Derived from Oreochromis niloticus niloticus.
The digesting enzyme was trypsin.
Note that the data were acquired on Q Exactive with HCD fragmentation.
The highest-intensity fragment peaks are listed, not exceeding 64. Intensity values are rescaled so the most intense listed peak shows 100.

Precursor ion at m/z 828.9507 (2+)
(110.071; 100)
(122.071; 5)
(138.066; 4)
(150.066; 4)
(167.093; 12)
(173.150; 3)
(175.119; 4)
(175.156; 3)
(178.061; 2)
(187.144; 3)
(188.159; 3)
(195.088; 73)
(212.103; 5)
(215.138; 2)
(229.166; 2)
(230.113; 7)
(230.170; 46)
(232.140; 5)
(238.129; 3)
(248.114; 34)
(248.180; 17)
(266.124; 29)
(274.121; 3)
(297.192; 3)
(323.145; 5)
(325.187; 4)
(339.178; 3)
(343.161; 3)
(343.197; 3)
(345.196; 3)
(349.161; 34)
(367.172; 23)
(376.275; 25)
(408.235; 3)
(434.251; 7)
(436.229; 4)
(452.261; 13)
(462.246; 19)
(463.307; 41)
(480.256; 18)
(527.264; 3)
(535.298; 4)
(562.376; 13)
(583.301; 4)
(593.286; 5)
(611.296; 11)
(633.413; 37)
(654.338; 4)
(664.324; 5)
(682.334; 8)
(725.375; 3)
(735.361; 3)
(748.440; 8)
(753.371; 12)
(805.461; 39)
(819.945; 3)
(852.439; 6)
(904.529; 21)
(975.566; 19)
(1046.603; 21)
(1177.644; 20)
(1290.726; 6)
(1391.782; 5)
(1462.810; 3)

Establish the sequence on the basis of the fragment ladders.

The precursor's neutral mass is 1655.887 Da, given m/z 828.9507 and charge 2+.

With water plus a proton (19.018) as the starting point, the y ladder from the C-terminus reads:
y1 376.275: +357.257 = K(+229.16)
y2 463.307: +87.032 = S
y3 562.376: +99.069 = V
y4 633.413: +71.037 = A
y5 748.440: +115.027 = D
y6 805.461: +57.021 = G
y7 904.529: +99.068 = V
y8 975.566: +71.037 = A
y9 1046.603: +71.037 = A
y10 1177.644: +131.041 = M
y11 1290.726: +113.082 = L/I
y12 1391.782: +101.056 = T
y13 1462.810: +71.028 = A
What is left from the last y ion to MH+: 194.08 = a gap that fits G + H (order open)

We read the b series from the N-terminus, starting from a proton (1.007):
b2 195.088: +194.081 = a gap that fits G + H (order open)
b3 266.124: +71.036 = A
b4 367.172: +101.048 = T
b5 480.256: +113.084 = L/I
b6 611.296: +131.040 = M
b7 682.334: +71.038 = A
b8 753.371: +71.037 = A
b9 852.439: +99.068 = V

That gives (194.081 Da)ATLMAAVGDAVSK(+229.16); these steps do not settle the rest. L stands for leucine or isoleucine, which have the same mass.

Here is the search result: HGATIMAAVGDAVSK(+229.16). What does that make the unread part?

Gap 194.081 -> HG (194.080)
Whole peptide: calculated 1655.887 Da, measured 1655.887.

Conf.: very high
Fragment annotation:
  110.071 immonium H
  167.093 a2
  187.144 int(TI-CO)
  195.088 b2
  212.103 int(GAT-H2O)
  215.138 int(TI)
  230.113 int(GAT)
  230.170 intact tag
  238.129 a3
  248.114 b3-H2O
  266.124 b3
  274.121 int(MAA)
  339.178 a4
  343.161 int(AVGD)
  343.197 int(GATI)
  349.161 b4-H2O
  367.172 b4
  376.275 y1
  452.261 a5
  462.246 b5-H2O
  463.307 y2
  480.256 b5
  562.376 y3
  583.301 a6
  593.286 b6-H2O
  611.296 b6
  633.413 y4
  654.338 a7
  664.324 b7-H2O
  682.334 b7
  725.375 a8
  735.361 b8-H2O
  748.440 y5
  753.371 b8
  805.461 y6
  819.945 p-H2O^2+
  852.439 b9
  904.529 y7
  975.566 y8
  1046.603 y9
  1177.644 y10
  1290.726 y11
  1391.782 y12
  1462.810 y13